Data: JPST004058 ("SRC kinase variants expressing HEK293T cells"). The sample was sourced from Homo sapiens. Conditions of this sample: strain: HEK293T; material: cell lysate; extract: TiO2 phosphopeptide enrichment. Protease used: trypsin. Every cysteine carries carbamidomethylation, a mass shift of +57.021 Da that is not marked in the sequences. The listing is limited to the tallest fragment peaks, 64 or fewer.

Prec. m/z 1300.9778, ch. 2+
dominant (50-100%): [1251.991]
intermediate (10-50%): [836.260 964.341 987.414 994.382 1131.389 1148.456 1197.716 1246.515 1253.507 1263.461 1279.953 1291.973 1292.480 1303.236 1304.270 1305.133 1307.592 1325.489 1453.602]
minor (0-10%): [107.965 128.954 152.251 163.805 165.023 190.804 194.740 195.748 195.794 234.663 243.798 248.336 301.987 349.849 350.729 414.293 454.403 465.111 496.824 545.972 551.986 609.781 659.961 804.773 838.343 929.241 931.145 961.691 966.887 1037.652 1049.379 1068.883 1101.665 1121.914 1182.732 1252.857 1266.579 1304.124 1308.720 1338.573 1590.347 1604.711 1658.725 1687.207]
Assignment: TEDGGEFEEGASENNAKES(ph)S(ph)PEK [tentative] or T(ph)EDGGEFEEGASENNAKESS(ph)PEK [doubtful]
Observed mass: 2599.941 Da
Assigned peaks (top candidate): y(6) 836.260, y(7) 964.341, b(9) 994.382, p-H3PO4 2+ 1251.991, y(10) 1263.461, p-H2O 2+ 1291.973, p-NH3 2+ 1292.480